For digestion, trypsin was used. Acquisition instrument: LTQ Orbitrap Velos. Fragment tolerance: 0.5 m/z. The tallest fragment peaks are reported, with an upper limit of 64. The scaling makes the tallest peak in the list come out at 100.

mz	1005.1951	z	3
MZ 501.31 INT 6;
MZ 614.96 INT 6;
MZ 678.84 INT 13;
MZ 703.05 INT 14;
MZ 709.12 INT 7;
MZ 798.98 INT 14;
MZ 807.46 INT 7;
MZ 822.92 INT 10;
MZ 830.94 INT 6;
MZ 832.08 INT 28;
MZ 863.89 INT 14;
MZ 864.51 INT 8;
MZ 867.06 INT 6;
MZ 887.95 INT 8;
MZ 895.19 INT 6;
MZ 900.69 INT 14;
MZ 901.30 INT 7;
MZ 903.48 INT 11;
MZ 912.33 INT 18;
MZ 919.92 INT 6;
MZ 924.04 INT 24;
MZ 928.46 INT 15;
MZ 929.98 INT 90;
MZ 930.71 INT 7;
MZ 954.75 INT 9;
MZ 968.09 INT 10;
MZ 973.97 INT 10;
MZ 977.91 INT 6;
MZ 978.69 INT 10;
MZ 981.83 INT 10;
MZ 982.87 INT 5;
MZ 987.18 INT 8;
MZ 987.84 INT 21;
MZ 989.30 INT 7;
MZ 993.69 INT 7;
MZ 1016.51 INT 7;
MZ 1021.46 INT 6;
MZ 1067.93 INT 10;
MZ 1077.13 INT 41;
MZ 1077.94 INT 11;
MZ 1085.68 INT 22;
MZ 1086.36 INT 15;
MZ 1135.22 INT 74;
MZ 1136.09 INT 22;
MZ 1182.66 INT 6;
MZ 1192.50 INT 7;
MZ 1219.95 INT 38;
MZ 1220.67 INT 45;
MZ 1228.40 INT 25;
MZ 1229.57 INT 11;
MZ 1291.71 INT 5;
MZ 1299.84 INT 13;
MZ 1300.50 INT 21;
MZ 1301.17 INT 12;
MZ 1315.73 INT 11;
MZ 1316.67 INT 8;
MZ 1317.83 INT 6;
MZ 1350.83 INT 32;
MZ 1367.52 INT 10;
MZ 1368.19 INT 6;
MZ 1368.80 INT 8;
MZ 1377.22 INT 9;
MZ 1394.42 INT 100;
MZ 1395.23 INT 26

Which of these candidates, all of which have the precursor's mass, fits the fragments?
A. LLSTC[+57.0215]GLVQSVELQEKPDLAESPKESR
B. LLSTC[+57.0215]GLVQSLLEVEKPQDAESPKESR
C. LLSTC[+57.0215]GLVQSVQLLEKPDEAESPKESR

A, sequence LLSTC[+57.0215]GLVQSVELQEKPDLAESPKESR.

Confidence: 99%
Annotated peaks:
ion	m/z
y12++	678.84
y6	703.05
y14++	807.46
y7	832.08
y15++	863.89
y23+++	867.06
y24+++	900.69
y16++	928.46
y25+++	929.98
y17++	977.91
y18++	1021.46
y19++	1085.68
y20++	1135.22
y22++	1219.95
y11	1228.40
y11 isotope	1229.57
y23++	1300.50
y24++	1350.83
b25-H2O++	1367.52
y25++	1394.42